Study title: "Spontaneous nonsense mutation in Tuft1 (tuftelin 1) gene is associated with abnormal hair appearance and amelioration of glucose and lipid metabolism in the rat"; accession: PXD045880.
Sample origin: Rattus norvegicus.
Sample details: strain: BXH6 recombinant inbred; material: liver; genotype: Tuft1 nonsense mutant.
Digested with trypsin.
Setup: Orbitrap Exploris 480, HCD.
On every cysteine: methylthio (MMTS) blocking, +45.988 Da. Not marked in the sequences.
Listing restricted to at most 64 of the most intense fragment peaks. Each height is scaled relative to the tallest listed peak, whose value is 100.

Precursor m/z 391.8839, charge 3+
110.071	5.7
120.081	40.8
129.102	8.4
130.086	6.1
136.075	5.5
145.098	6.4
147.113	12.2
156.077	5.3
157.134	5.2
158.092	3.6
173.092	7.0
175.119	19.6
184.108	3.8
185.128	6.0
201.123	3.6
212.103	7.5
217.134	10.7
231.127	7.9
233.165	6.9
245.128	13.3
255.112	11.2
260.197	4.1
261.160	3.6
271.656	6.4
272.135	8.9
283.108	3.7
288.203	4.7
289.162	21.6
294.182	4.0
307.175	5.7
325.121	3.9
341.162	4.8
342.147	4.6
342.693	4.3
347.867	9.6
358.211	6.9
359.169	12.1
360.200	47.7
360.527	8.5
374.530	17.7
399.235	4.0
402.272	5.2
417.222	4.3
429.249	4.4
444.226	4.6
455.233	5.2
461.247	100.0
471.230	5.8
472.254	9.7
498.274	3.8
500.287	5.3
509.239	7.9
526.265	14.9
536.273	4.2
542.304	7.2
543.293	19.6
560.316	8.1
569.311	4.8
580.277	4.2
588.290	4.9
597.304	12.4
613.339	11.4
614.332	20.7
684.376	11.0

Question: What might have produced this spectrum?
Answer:
  NPFLAAVTANR	secure

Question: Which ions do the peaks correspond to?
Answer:
- 175.119: y(1) +R
- 289.162: y(2) +N
- 360.200: y(3) +A
- 461.247: y(4) +T
- 231.127: y(4) 2+
- 560.316: y(5) +V
- 212.103: b(2) +NP
- 359.169: b(3) +F
- 472.254: b(4) +L
- 543.293: b(5) +A
- 614.332: b(6) +A
- 158.092: y(1)-NH3
- 272.135: y(2)-NH3
- 542.304: y(5)-H2O
- 271.656: y(5)-H2O 2+
- 613.339: y(6)-H2O
- 307.175: y(6)-H2O 2+
- 684.376: y(7)-H2O
- 342.693: y(7)-H2O 2+
- 399.235: y(8)-H2O 2+
- 341.162: b(3)-H2O
- 342.147: b(3)-NH3
- 455.233: b(4)-NH3
- 526.265: b(5)-NH3
- 597.304: b(6)-NH3
- 184.108: a(2)
- 145.098: TA-CO internal
- 157.134: LA-CO internal
- 173.092: TA internal
- 185.128: LA internal
- 201.123: VT internal
- 217.134: PF-CO internal
- 233.165: FL-CO internal
- 245.128: PF internal
- 261.160: FL internal
- 358.211: PFL internal
- 429.249: PFLA internal
- 500.287: PFLAA internal
- 120.081: F immonium

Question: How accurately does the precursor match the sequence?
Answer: Theoretical m/z 391.8840; mass error -0.3 ppm.

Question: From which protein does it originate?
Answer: NADPH--cytochrome P450 reductase (Por, P00388), residues 280 to 290.

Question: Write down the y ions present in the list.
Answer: y1, y2, y3, y4 and y5.